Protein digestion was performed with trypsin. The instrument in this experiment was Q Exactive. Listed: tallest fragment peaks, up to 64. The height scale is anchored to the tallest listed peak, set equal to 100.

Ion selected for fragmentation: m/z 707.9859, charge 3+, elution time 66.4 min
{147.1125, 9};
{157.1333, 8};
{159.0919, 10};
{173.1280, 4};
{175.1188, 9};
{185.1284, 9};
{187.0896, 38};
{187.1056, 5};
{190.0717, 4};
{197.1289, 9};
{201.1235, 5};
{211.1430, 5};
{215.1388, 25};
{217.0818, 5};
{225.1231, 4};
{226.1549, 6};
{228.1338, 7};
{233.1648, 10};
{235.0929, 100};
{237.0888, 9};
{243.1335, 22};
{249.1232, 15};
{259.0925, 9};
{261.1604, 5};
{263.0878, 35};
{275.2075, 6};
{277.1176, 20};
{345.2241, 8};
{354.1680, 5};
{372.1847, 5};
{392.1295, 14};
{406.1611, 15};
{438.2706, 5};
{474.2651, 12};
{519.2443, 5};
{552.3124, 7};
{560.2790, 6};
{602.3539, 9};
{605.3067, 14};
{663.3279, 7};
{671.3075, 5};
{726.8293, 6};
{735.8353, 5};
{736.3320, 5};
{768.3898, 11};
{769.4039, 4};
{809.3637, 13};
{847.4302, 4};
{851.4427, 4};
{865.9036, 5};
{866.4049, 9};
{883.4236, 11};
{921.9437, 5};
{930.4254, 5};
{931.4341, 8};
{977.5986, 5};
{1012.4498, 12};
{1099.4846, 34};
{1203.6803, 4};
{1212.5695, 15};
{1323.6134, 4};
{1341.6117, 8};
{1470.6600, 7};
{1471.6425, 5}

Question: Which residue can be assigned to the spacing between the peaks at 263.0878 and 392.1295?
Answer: The observed gap, 129.0417, agrees with the residue mass of glutamate (E), 129.0426.

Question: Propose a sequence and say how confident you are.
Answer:
#1 C[+45.9877]LELFEELSEDSENYKK	0.99

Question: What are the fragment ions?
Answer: y1 = 147.11 | int LS-28 = 173.13 | int LS = 201.12 | int LE-28 = 215.14 | int SE = 217.08 | int LE-18 = 225.12 | int LF-28 = 233.16 | a2 = 235.09 | int LE = 243.13 | int FE-28 = 249.12 | int EE = 259.09 | int LF = 261.16 | b2 = 263.09 | y2 = 275.21 | int FE = 277.12 | b3 = 392.13 | int FEE = 406.16 | y3 = 438.27 | int ELFE = 519.24 | y4 = 552.31 | y11^2 = 671.31 | y12-18^2 = 726.83 | y12^2 = 735.84 | y12^2 M+1 = 736.33 | y6 = 768.39 | y13^2 = 809.36 | y14^2 = 865.90 | y14^2 M+1 = 866.40 | y7 = 883.42 | y15^2 = 930.43 | y8 = 1012.45 | y9 = 1099.48 | y10 = 1212.57 | y11-18 = 1323.61 | y11 = 1341.61 | y12 = 1470.66

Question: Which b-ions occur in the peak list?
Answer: b2 and b3.

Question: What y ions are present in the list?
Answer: y1, y2, y3, y4, y6, y7, y8, y9, y10, y11, y12, y13, y14 and y15.

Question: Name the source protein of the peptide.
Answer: Heat shock protein 83-like (LOC103510738, A0A3Q0IW92), residues 50 to 66; the same sequence is also encoded elsewhere (other genes: 1).